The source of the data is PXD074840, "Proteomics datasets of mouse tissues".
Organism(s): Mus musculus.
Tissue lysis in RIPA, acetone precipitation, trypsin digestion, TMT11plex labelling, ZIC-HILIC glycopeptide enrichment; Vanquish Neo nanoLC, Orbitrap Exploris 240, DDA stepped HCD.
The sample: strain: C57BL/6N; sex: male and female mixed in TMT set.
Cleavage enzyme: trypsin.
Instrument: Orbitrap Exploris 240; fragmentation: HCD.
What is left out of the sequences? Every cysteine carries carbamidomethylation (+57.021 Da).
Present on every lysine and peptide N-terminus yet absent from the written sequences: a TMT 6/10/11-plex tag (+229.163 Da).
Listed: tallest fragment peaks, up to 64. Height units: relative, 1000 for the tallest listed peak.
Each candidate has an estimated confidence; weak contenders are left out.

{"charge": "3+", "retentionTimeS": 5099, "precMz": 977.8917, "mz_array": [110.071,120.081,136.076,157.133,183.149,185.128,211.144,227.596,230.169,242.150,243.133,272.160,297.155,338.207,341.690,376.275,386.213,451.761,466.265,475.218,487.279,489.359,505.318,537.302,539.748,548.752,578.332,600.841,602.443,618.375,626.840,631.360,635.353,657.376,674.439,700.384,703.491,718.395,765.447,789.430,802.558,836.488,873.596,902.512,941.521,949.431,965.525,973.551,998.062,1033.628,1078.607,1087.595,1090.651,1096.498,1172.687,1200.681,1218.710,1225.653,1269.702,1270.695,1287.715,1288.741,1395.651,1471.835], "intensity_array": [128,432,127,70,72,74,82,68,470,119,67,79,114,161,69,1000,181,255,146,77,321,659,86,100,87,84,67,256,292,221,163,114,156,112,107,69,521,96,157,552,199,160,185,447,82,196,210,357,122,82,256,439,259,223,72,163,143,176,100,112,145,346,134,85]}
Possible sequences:
1) VNTSSALANISLALEQGCAVTLLK (confidence 99%)
Mods: only the fixed ones
Calculated monoisotopic mass: 2930.6516 Da
Precursor mass error: +0.6 ppm
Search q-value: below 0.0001
Residues whose order the peaks leave open: V1-S4, L12-A13, L14-E15
Peak labels: 157.133 is int. AL-CO | 185.128 is int. AL | 230.169 is cleaved tag | 243.133 is int. LE | 272.160 is int. SAL | 376.275 is y1 | 489.359 is y2 | 602.443 is y3 | 631.360 is b4 | 700.384 is b5-H2O | 703.491 is y4 | 718.395 is b5 | 789.430 is b6 | 802.558 is y5 | 873.596 is y6 | 902.512 is b7 | 973.551 is b8 | 1033.628 is y7 | 1087.595 is b9 | 1090.651 is y8 | 1172.687 is a10 | 1200.681 is b10 | 1218.710 is y9 | 1269.702 is b11-H2O | 1270.695 is b11-H2O M+1 | 1287.715 is b11 | 1471.835 is b13